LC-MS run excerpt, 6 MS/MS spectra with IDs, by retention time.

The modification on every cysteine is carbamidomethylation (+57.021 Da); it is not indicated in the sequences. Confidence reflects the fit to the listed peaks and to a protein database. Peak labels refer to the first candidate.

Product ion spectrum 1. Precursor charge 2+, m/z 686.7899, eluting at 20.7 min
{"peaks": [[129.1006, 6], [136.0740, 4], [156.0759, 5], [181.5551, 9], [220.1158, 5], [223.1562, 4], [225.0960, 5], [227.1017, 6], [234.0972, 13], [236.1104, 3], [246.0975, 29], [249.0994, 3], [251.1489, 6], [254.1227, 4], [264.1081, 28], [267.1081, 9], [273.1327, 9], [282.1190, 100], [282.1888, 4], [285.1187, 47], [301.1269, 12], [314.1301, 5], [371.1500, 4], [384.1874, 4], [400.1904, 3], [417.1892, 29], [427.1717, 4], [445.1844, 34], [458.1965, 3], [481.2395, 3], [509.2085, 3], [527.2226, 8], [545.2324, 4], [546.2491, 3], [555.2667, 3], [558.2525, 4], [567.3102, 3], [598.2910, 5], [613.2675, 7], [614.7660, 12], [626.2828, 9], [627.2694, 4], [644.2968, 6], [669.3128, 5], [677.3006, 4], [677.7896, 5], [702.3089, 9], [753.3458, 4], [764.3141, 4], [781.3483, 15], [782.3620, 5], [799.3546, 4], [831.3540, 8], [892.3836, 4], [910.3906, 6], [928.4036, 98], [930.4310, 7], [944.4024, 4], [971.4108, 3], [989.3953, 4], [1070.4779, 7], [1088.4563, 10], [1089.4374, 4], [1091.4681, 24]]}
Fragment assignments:
- y2 +HE, 285.1187
- y3 +V, 384.1874
- y5 +SS, 558.2525
- y7 +SG, 702.3089
- y8 +E, 831.3540
- y9 +P, 928.4036
- y10 +Y, 1091.4681
- y11++ +H, 614.7660
- b3 +GSH, 282.1190
- b4 +Y, 445.1844
- b10, 989.3953
- b11 +V, 1088.4563
- b12++ +H, 613.2675
- y2-H2O, 267.1081
- y9-H2O, 910.3906
- b3-H2O, 264.1081
- b4-H2O, 427.1717
- a3, 254.1227
- a4, 417.1892
- precursor-H2O++, 677.7896
- PE internal, 227.1017
- HYPE internal, 527.2226
- Y immonium, 136.0740
Rank 1: GSHYPESGSSVHE
Probability correct: 99%
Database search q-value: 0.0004

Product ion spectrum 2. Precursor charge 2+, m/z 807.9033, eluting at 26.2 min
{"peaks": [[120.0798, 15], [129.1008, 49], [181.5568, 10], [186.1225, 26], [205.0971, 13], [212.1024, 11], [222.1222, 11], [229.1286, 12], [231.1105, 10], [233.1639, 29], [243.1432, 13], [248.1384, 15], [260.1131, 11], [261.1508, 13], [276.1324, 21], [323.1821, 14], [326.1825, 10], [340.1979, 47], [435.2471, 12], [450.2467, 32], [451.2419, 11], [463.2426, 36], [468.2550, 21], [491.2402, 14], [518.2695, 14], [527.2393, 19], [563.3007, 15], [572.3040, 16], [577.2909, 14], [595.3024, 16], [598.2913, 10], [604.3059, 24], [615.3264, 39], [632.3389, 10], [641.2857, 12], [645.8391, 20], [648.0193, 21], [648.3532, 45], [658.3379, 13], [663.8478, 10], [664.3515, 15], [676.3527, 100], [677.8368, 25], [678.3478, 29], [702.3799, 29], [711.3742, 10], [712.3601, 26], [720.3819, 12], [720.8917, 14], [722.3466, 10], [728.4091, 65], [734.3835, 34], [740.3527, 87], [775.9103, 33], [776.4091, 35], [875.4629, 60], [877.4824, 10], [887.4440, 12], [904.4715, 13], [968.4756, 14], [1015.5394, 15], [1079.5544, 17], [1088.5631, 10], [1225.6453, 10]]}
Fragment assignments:
- y8, 875.4629
- y11 +GGV, 1088.5631
- y12 +H, 1225.6453
- b2 +GK, 186.1225
- b3 +G, 243.1432
- b5 +M[Oxidation]H, 527.2393
- b7 +GG, 641.2857
- b8 +V, 740.3527
- b12, 1079.5544
- b13++ +Q, 604.3059
- b14++ +F, 677.8368
- b15++ +I, 734.3835
- y4-H2O, 518.2695
- b4-CH4SO, 326.1825
- b5-CH4SO, 463.2426
- b8-CH4SO, 676.3527
- b8-H2O, 722.3466
- b11-CH4SO, 887.4440
- b12-CH4SO, 1015.5394
- b13-H2O++, 595.3024
- a8, 712.3601
- precursor-CH4SO++, 775.9103
- PGG internal, 212.1024
- PGGK internal, 340.1979
- PGGKQ internal, 468.2550
- PGGKQF internal, 615.3264
- F immonium, 120.0798
- precursor-CH4SO++ M+1, 776.4091
Rank 1: GKGM[Oxidation]HGGVPGGKQFIE
Probability correct: 99%
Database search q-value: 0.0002

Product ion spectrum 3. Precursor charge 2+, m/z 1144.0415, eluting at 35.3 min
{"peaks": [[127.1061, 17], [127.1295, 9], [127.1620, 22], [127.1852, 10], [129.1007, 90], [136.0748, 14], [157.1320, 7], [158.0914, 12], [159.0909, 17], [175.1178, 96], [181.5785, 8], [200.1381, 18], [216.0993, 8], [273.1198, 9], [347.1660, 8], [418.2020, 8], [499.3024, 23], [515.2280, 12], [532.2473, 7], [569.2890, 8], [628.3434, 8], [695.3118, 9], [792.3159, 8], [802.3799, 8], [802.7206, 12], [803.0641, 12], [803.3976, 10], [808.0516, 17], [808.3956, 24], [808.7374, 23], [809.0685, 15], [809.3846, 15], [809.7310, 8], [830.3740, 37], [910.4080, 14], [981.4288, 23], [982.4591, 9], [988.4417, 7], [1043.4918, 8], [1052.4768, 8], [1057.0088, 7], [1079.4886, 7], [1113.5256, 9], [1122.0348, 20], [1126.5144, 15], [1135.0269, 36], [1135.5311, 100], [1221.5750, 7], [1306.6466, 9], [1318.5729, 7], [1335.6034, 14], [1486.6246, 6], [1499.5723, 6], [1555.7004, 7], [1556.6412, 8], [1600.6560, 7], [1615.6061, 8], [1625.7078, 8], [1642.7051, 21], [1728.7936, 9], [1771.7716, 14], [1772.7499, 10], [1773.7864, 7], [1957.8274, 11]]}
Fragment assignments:
- y1 +R, 175.1178
- y3 +GD, 347.1660
- y4 +A, 418.2020
- y5 +N, 532.2473
- y6 +Y, 695.3118
- y8 +TN, 910.4080
- y9 +A, 981.4288
- y15++, 830.3740
- b4, 499.3024
- b5 +E, 628.3434
- b11, 1306.6466
- y1-NH3, 158.0914
- y2-NH3, 273.1198
- y5-NH3, 515.2280
- y7-NH3, 792.3159
- y11-NH3, 1221.5750
- y12-NH3, 1335.6034
- y14-NH3, 1555.7004
- y15-NH3, 1642.7051
- y16-NH3, 1771.7716
- y17-NH3, 1957.8274
- a2, 157.1320
- precursor-H2O++, 1135.0269
- precursor-NH3++, 1135.5311
- AK internal, 200.1381
- NT internal, 216.0993
- Y immonium, 136.0748
- W immonium, 159.0909
Rank 1: LAKWESGYNTRATNYNAGDR
Probability correct: 90%
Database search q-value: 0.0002

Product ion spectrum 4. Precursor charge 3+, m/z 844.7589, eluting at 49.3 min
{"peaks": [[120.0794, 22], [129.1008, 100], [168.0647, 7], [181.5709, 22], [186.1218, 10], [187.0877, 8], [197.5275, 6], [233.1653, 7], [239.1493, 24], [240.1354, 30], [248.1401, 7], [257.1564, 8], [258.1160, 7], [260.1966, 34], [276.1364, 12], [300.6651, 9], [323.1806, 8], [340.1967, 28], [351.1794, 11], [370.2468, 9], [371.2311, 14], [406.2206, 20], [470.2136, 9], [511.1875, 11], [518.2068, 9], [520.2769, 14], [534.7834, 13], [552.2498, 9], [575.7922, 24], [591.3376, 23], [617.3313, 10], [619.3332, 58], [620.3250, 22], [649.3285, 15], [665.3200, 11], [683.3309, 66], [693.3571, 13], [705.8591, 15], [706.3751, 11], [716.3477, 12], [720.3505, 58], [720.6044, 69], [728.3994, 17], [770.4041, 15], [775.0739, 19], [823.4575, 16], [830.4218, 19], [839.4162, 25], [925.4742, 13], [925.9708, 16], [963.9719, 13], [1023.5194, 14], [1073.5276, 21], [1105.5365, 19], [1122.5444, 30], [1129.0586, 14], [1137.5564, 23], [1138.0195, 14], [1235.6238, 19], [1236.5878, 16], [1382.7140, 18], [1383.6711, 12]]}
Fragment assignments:
- y2 +KL, 260.1966
- y10, 1122.5444
- y11 +I, 1235.6238
- y12 +F, 1382.7140
- y17++, 925.4742
- b2 +KG, 186.1218
- b4 +M[Oxidation]H, 470.2136
- b7 +GGV, 683.3309
- b12++, 575.7922
- b13++ +F, 649.3285
- b14++ +I, 705.8591
- b15++ +E, 770.4041
- b19++, 963.9719
- y3-H2O, 370.2468
- y3-NH3, 371.2311
- y10-NH3, 1105.5365
- y20-NH3++, 1023.5194
- b4-CH4SO, 406.2206
- b7-CH4SO, 619.3332
- b7-H2O, 665.3200
- b10-CH4SO, 830.4218
- PGGK internal, 340.1967
- HGGV internal, 351.1794
- F immonium, 120.0794
- y17++ M+1, 925.9708
Rank 1: KGM[Oxidation]HGGVPGGKQFIENGSEFAQKL
Probability correct: 90%
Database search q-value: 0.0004

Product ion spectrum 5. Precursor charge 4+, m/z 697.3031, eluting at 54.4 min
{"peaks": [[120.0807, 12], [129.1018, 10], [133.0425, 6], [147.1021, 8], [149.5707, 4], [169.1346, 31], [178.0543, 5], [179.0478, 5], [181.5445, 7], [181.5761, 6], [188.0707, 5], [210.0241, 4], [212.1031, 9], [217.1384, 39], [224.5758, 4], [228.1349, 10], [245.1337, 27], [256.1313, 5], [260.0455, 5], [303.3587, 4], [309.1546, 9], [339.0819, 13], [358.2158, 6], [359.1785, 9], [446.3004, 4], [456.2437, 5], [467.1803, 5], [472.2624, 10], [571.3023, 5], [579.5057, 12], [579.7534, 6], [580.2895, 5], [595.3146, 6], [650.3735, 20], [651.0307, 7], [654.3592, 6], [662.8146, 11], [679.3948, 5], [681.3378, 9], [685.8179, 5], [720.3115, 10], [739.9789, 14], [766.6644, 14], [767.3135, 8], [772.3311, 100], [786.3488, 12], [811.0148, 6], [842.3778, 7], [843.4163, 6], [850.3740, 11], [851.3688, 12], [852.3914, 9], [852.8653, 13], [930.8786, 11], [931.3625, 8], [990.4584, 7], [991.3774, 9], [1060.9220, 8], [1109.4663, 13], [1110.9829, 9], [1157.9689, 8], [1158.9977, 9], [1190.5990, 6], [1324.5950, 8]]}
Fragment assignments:
- y1 +C, 179.0478
- y2 +C, 339.0819
- y3 +K, 467.1803
- y10, 1324.5950
- y10++, 662.8146
- y11++ +D, 720.3115
- y13++ +EM, 850.3740
- y16++ +NFC, 1060.9220
- y17++ +P, 1109.4663
- y17+++, 739.9789
- y18++ +P, 1157.9689
- y18+++, 772.3311
- b2 +LM, 245.1337
- b3 +L, 358.2158
- b4 +N, 472.2624
- a2, 217.1384
- NP internal, 212.1031
- LN internal, 228.1349
- MLN internal, 359.1785
- F immonium, 120.0807
- C(cam) immonium, 133.0425
Rank 1: LMLNPPNFCEMDGQCKRDLKCC
Probability correct: 90%
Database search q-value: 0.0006

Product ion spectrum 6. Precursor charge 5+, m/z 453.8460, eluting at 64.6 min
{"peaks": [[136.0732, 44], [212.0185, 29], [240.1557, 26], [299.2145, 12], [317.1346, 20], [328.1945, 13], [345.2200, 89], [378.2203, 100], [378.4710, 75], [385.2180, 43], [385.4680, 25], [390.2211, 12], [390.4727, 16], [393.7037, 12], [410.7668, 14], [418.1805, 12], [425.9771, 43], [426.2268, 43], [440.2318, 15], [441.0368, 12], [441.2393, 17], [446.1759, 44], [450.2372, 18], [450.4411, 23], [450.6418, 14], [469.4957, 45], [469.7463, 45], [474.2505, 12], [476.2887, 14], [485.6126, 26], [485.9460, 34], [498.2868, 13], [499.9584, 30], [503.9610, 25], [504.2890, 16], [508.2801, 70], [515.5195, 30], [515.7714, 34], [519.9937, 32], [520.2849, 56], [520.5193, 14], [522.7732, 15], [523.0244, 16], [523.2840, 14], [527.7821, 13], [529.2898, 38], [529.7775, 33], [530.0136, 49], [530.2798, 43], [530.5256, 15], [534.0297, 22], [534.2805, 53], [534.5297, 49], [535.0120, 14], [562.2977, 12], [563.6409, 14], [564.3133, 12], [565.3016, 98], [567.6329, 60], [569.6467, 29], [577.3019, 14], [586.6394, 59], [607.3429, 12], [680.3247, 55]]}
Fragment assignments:
- y3 +RGI, 345.2200
- y4 +Y, 508.2801
- y5 +G, 565.3016
- y6 +D, 680.3247
- y15+++, 569.6467
- y16+++ +L, 607.3429
- b2 +RC, 317.1346
- b3 +E, 446.1759
- b6++ +LAR, 393.7037
- b12+++, 485.6126
- b13+++ +M, 529.2898
- b14+++ +D, 567.6329
- b15+++ +G, 586.6394
- y3-NH3, 328.1945
- a3, 418.1805
- precursor-H2O^5, 450.2372
- precursor-NH3^5, 450.4411
- Y immonium, 136.0732
- precursor-NH3^5 M+1, 450.6418
- b12+++ M+1, 485.9460
Rank 1: RCELARTLKRLGMDGYRGI
Probability correct: 99%
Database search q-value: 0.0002

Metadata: The sample under study is from Homo sapiens. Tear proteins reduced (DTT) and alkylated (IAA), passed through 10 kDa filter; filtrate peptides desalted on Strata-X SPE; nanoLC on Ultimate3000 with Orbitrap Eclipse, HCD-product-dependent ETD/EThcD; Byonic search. Sample details: material: tear fluid; extract: endogenous peptides (10 kDa filtrate). Digestion: none; peptides measured without protease treatment. Note that the data were acquired on Orbitrap Eclipse with HCD fragmentation.